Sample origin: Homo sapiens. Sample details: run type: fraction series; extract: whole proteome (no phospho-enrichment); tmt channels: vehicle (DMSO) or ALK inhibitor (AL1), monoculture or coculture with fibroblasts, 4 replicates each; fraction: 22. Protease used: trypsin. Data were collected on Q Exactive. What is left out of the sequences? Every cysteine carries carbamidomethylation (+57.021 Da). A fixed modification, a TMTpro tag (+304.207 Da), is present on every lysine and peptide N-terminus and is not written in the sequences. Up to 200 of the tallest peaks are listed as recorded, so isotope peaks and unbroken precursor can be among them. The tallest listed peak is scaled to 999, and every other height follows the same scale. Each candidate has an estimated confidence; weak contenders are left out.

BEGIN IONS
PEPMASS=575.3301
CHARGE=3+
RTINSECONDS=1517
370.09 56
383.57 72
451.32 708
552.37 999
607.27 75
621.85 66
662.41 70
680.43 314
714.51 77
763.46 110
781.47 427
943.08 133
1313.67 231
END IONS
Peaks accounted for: 451.32 y1, 552.37 y2, 680.43 y3, 781.47 y4, 662.41 y3-H2O, 763.46 y4-H2O, 621.85 y8-NH3 2+
Sequences that fit:
* CFLAFTQTK, very strong
Modified residues: only the fixed ones; Matched intensity: 81%; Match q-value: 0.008; From protein: Tetranectin (CLEC3B, P05452); Taxon: Homo sapiens; Residues whose order the peaks leave open: C1-F5